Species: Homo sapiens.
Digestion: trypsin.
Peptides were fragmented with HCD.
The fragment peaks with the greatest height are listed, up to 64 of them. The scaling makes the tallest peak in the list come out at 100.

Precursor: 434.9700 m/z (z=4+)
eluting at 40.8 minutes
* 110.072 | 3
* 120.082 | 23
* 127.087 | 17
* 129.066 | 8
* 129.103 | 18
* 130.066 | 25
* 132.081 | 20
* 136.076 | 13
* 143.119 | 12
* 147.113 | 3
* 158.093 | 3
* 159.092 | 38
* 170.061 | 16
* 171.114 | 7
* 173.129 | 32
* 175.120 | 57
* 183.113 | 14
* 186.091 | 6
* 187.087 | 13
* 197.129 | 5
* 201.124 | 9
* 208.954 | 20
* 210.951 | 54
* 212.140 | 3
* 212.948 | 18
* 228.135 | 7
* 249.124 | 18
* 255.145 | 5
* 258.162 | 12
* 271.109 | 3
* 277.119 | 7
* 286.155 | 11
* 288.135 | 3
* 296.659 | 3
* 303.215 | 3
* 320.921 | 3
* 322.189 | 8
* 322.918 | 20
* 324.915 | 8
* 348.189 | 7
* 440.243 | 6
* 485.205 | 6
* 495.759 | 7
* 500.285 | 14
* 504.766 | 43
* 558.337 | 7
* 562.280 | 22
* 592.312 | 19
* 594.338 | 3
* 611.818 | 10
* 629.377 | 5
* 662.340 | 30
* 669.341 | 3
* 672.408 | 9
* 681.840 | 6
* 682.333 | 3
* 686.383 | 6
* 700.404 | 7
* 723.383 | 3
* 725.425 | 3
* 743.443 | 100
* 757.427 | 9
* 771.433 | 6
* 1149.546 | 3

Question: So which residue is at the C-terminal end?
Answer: R (arginine).

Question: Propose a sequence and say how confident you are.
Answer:
1. GAVWTVDEREYQKR 90%

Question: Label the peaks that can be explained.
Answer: 129.066 -> b2 | 136.076 -> Y immonium | 158.093 -> y1-NH3 | 159.092 -> W immonium | 175.120 -> y1 | 228.135 -> b3 | 303.215 -> y2 | 440.243 -> y6(2+) | 495.759 -> y7-H2O(2+) | 504.766 -> y7(2+) | 562.280 -> y8(2+) | 594.338 -> y4 | 611.818 -> y9(2+) | 662.340 -> y10(2+) | 723.383 -> y5